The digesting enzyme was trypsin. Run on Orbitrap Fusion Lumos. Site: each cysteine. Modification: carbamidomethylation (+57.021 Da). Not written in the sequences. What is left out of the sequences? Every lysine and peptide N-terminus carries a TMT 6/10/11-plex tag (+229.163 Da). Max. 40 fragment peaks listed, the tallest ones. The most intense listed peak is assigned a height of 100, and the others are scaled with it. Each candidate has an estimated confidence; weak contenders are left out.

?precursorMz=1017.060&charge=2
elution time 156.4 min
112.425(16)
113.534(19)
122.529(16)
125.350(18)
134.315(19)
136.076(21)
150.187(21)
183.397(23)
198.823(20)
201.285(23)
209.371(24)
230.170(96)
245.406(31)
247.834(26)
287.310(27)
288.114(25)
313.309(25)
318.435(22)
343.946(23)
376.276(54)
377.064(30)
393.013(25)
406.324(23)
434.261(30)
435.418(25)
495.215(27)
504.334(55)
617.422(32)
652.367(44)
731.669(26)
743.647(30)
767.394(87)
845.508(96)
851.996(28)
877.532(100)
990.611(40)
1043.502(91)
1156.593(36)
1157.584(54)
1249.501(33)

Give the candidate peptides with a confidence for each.
1. GFFADFEIPYLQK [0.99]

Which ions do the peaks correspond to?
- 877.532: y5
- 230.170: cleaved tag
- 1043.502: b7
- 767.394: b5
- 504.334: y2
- 376.276: y1
- 652.367: b4
- 990.611: y6
- 1156.593: b8
- 617.422: y3
- 434.261: b2
- 136.076: imm Y

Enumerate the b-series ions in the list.
b2, b4, b5, b7 and b8.